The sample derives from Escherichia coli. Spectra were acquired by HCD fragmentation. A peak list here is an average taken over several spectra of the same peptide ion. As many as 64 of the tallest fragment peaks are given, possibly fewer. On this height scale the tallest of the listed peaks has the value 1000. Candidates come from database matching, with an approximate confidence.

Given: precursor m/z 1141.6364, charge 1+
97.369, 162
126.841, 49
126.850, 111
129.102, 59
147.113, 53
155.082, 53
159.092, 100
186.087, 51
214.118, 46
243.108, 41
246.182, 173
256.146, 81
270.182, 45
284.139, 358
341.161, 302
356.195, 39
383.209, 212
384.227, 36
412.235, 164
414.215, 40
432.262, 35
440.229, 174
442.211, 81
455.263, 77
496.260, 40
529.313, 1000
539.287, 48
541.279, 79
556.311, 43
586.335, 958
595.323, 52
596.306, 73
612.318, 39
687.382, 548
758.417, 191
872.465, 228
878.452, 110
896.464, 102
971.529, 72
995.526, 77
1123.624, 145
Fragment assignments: {"147.113": "y1 +K", "246.182": "y2 +V", "432.262": "y3 +W", "529.313": "y4 +P", "586.335": "y5 +G", "687.382": "y6 +T", "758.417": "y7 +A", "872.465": "y8 +N", "971.529": "y9 +V", "270.182": "b3 +GLV", "384.227": "b4 +N", "455.263": "b5 +A", "556.311": "b6 +T", "896.464": "b9 +GPW", "995.526": "b10 +V", "129.102": "y1-H2O", "539.287": "b6-NH3", "595.323": "b7-H2O", "596.306": "b7-NH3", "878.452": "b9-H2O", "1123.624": "parent-H2O", "155.082": "internal-GP", "186.087": "internal-NA", "214.118": "internal-VN", "256.146": "internal-PW-CO", "284.139": "internal-PW", "341.161": "internal-GPW", "383.209": "internal-PWV", "440.229": "internal-GPWV", "442.211": "internal-TGPW", "159.092": "immonium W"}
Leading candidate: GLVNATGPWVK
Certainty: 0.99
PTMs: none | Explained intensity: 88% | Bond coverage: 9 of 10 | Source protein: Aerobic glycerol-3-phosphate dehydrogenase (glpD, P13035) | Location: 201-211 | Protein's organism: Escherichia coli